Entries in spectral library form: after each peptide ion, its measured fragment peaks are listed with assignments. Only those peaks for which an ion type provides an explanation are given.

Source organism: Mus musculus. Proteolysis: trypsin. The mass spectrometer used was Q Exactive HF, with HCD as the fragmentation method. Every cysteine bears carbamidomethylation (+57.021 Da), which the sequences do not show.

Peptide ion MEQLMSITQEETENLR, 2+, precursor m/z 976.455
175.119=36 = y(1)|214.154=19 = int(QL-CO)|
228.133=16 = int(NL)|233.094=14 = a(2)|
240.096=12 = int(EQ-H2O)|242.149=21 = int(QL)|
258.109=23 = int(EQ)|261.089=35 = b(2)|
373.188=9 = int(QLM)|389.148=98 = b(3)|
402.246=18 = y(3)|474.236=11 = a(4)|
502.231=33 = b(4)|632.332=18 = y(5)|
761.377=20 = y(6)|890.417=24 = y(7)|
1119.524=100 = y(9)|1232.606=36 = y(10)|
1319.641=99 = y(11)|1450.680=62 = y(12)|
1563.770=17 = y(13)
P(correct): 99%

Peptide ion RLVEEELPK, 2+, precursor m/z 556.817
129.102=63 = y(1)-H2O|130.086=24 = y(1)-NH3|
147.112=48 = y(1)|226.154=22 = y(2)-H2O|
244.165=100 = y(2)|627.345=18 = b(5)|
728.393=16 = a(6)|756.387=88 = b(6)|
841.476=40 = a(7)|869.470=56 = b(7)
P(correct): 98%

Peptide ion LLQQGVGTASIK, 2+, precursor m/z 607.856
129.102=100 = y(1)-H2O|130.086=21 = y(1)-NH3|
147.112=53 = y(1)|199.180=49 = a(2)|
227.174=22 = b(2)|347.227=57 = y(3)|
485.768=15 = y(10)-H2O++|576.334=37 = y(6)|
675.394=13 = y(7)|732.422=42 = y(8)|
843.455=17 = y(9)-NH3|860.485=11 = y(9)|
971.513=16 = y(10)-NH3|988.545=12 = y(10)
P(correct): 98%

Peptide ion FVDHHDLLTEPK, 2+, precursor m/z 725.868
120.081=18 = F immonium|129.102=27 = y(1)-H2O|
130.086=9 = y(1)-NH3|147.112=22 = y(1)|
219.149=15 = a(2)|225.098=7 = int(DH-CO)|
226.154=20 = y(2)-H2O|244.165=100 = y(2)|
253.092=11 = int(DH)|355.197=15 = y(3)-H2O|
390.149=5 = int(DHH)|432.702=5 = b(7)++|
471.234=9 = a(4)|474.256=6 = y(4)|
476.757=6 = y(8)++|499.227=7 = b(4)|
530.763=5 = b(9)-H2O++|545.288=11 = y(9)++|
602.800=5 = y(10)++|608.293=8 = a(5)|
636.290=8 = b(5)|700.418=5 = y(6)|
716.865=6 = p-H2O++|751.312=15 = b(6)|
815.451=9 = y(7)|846.396=6 = b(7)-H2O|
864.398=15 = b(7)|952.507=16 = y(8)|
977.483=11 = b(8)|1060.515=11 = b(9)-H2O|
1189.558=8 = b(10)-H2O|1207.573=9 = b(10)
P(correct): 99%

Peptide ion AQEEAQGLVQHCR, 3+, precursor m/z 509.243
175.119=100 = y(1)|183.076=43 = b(2)-NH3|
200.102=54 = b(2)|335.149=21 = y(2)|
472.207=44 = y(3)|600.264=61 = y(4)|
699.334=57 = y(5)|869.438=77 = y(7)
P(correct): 99%